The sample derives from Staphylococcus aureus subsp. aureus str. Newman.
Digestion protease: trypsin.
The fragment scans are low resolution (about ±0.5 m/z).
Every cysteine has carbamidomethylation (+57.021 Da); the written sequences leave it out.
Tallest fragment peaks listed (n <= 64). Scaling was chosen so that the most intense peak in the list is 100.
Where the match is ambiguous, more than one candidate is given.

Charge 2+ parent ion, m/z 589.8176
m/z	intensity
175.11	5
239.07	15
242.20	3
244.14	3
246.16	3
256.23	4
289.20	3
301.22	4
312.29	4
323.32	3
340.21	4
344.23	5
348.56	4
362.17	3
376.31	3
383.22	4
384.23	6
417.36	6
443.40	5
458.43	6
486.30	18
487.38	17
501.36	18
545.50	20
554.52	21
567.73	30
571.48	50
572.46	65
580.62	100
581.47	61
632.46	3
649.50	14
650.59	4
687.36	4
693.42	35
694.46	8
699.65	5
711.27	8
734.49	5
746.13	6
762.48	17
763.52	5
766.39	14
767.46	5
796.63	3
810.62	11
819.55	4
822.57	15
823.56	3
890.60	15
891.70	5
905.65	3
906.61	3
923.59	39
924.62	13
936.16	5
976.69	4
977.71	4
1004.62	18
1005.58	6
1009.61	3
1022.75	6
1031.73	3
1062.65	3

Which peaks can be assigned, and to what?
m/z 175.11: y1 +R
m/z 289.20: y2 +N
m/z 417.36: y3 +Q
m/z 693.42: y5 +YL
m/z 822.57: y6 +E
m/z 923.59: y7 +T
m/z 256.23: b2 +VR
m/z 486.30: b4 +TE
m/z 649.50: b5 +Y
m/z 762.48: b6 +L
m/z 890.60: b7 +Q
m/z 1004.62: b8 +N
m/z 905.65: y7-H2O
m/z 1062.65: y8-NH3
m/z 632.46: b5-NH3
m/z 458.43: a4
m/z 734.49: a6
m/z 580.62: prec-H2O 2+
m/z 650.59: b5 iso1
m/z 694.46: y5 iso1
m/z 763.52: b6 iso1
m/z 823.56: y6 iso1
m/z 891.70: b7 iso1
m/z 924.62: y7 iso1
m/z 1005.58: b8 iso1

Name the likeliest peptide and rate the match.
1) VRTEYLQNR | secure, 99%

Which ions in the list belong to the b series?
b2, b4, b5, b6, b7 and b8.

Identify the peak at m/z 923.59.
At m/z 923.59 the ion is y7, which denotes the last 7 residues (TEYLQNR), charge 1+.

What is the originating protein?
DNA-directed DNA polymerase (dnaX, A0A0H3K6D2), residues 521 to 529.